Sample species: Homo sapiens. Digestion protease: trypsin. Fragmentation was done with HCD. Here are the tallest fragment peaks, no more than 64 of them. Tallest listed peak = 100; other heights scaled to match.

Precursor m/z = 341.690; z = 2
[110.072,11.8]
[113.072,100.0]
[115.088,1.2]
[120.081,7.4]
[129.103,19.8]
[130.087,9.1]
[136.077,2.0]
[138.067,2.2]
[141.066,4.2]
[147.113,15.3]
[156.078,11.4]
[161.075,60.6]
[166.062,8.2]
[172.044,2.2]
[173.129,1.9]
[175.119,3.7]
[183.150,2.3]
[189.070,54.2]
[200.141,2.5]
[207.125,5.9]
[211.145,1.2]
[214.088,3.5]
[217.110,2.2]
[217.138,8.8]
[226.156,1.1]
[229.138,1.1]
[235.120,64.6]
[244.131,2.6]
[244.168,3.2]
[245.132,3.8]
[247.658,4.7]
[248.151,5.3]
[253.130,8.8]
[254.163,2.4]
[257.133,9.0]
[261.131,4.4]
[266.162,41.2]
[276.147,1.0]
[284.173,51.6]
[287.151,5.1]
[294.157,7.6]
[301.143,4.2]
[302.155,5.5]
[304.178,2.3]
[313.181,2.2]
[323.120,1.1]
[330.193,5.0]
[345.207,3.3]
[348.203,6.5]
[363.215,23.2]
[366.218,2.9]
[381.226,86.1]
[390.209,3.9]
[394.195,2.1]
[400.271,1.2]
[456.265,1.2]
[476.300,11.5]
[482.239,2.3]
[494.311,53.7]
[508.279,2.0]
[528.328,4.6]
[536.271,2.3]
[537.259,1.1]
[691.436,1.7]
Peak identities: 110.072: imm. H, 129.103: y1-H2O, 130.087: y1-NH3, 147.113: y1, 161.075: a2, 183.150: int(LP-CO), 189.070: b2, 207.125: int(PH-CO), 211.145: int(LP), 217.138: int(ML-CO), 235.120: int(PH), 245.132: int(ML), 247.658: y4 2+, 266.162: y2-H2O, 284.173: y2, 302.155: b3, 313.181: y5 2+, 348.203: int(LPH), 363.215: y3-H2O, 381.226: y3, 476.300: y4-H2O, 494.311: y4, 536.271: b5
First choice: GMLPHK, 0.98
PTMs: none
Cleavages seen: 5 of 5
From protein: Large ribosomal subunit protein uL13 (RPL13A, P40429)
Protein positions: 86-91
Order not fixed by the main ion series: none